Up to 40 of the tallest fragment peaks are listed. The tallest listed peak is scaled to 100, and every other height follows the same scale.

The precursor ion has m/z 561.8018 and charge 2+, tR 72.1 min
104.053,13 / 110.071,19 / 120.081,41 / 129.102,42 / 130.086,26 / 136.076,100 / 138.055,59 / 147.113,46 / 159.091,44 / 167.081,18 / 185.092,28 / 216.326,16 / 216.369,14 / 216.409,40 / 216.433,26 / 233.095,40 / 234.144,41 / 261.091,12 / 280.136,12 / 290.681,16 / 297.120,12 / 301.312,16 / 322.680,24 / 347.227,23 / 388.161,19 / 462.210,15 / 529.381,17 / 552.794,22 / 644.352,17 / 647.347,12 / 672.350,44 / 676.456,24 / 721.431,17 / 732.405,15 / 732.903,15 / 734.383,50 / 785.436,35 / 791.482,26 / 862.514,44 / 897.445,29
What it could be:
  EMADFLRIK: 0.99
Modifications: none
Elemental formula: C50H83N13O14S
Calculated monoisotopic mass: 1121.5903 Da
Error: -1.1 ppm
Explained intensity: 31%
Backbone bonds with an ion: 5 of 8
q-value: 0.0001
Protein's organism: Mus musculus
Order taken from the database: E1-M2, L6-I8
Explained peaks: 147.11 y1; 529.38 y4; 676.46 y5; 791.48 y6; 862.51 y7; 261.09 b2; 129.10 y1-H2O; 130.09 y1-NH3; 233.10 a2; 552.79 prec-H2O²⁺; 104.05 imm M; 120.08 imm F
Further peaks fit a co-eluting peptide: AM(ox)SRPILYSNWLSK, 3+, precursor 561.30. Ions: 234.14 y2; 347.23 y3; 672.35 b6; 734.38 y6; 785.44 b7; 897.45 y7

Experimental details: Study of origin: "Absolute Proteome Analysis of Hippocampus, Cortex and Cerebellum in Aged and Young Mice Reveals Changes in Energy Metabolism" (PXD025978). The sample was sourced from Mus musculus. Experimental condition: strain: C57BL/10J; extract: SDS lysate, MED FASP LysC and trypsin digest. The proteins underwent trypsin digestion. Instrument: Q Exactive HF (fragmentation by HCD).